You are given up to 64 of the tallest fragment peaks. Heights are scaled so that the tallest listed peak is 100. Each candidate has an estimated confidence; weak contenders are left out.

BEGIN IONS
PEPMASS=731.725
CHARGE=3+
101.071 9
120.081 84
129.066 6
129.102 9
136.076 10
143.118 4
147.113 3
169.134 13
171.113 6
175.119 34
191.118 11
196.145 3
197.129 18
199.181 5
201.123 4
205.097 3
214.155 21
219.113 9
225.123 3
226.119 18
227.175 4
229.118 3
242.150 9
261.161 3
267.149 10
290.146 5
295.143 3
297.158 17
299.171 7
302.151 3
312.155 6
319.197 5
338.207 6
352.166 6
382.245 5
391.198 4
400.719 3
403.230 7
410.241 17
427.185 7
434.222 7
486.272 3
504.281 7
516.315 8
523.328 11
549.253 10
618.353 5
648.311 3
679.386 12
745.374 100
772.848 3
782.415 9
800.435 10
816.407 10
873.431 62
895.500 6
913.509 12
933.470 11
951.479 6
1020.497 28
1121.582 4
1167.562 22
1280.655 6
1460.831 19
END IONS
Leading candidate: FATALPQAIIFFGAPVDDTAK [99%]
Modifications: none; Elemental formula: C104H157N23O29; Calculated monoisotopic mass: 2192.1518 Da; Cleavages seen: 15 of 20; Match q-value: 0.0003
Labelled peaks: 745.374: y7 | 120.081: immonium F | 873.431: y9 | 1020.497: y10 | 1167.562: y11 | 226.119: internal PQ | 197.129: internal PV | 297.158: internal PQA | 410.241: internal ALPQ | 169.134: internal PV-CO | 913.509: b9 | 191.118: a2 | 816.407: y8 | 549.253: y5 | 800.435: b8 | 267.149: internal FF-CO | 101.071: immonium Q | 782.415: b8-H2O | 219.113: b2 | 129.102: y1-H2O | 427.185: internal PVDD | 434.222: y4 | 504.281: b5 | 312.155: internal PVD | 895.500: b9-H2O | 352.166: internal FFG | 1280.655: y12 | 129.066: internal GA | 319.197: y3 | 199.181: internal II-CO | 201.123: y2-NH3 | 227.175: internal II | 391.198: b4 | 302.151: b3-H2O | 261.161: internal IF | 205.097: internal FG | 295.143: internal FF | 147.113: y1 | 648.311: y6 | 486.272: b5-H2O

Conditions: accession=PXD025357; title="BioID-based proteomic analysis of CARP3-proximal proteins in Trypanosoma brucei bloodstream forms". The specimen is from Trypanosoma brucei. BioID streptavidin enrichment; short SDS-PAGE single band, reduction, alkylation, in-gel trypsin digest; nanoLC C18 108 min gradient on Q Exactive, positive mode, top-12 data-dependent HCD. Recorded for this sample: material: cells; time: bloodstream form. The peptides result from digestion with trypsin. Source instrument: Q Exactive. The software merged each recognised isotope cluster into one peak at charge 1.